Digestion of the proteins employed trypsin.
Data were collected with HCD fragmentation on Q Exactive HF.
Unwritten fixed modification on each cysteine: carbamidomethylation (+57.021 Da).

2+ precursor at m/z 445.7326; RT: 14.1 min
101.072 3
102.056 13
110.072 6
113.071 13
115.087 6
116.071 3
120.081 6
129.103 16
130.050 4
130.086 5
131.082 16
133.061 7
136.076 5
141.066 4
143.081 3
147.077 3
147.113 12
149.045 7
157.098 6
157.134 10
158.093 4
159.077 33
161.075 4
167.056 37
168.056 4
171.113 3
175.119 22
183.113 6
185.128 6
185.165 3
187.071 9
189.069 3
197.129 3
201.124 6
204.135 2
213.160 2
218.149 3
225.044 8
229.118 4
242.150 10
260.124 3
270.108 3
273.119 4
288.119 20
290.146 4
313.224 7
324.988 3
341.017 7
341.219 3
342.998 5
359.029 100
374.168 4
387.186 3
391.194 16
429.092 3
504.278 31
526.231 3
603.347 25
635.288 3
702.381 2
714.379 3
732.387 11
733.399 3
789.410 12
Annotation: Imm-E 102.06; a2+ 131.08; b2-H2O+ 141.07; y1-NH3+ 158.09; b2+ 159.08; y1+ 175.12; a3+ 260.12; b3-H2O+ 270.11; y2-NH3+ 273.12; b3+ 288.12; y2+ 290.15; y3-NH3+ 374.17; b4+ 387.19; y3+ 391.19; y4+ 504.28; y5+ 603.35; y6-H2O+ 714.38; y6+ 732.39; y7+ 789.41
Ranked matches: {"TGEVLTDR": "99%"}
Mods: none
Molecular formula: C36H63N11O15
Theoretical neutral mass: 889.4505 Da
Matched intensity: 38%
Backbone bonds with an ion: 7 of 7
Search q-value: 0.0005
Observed mass: 889.451 Da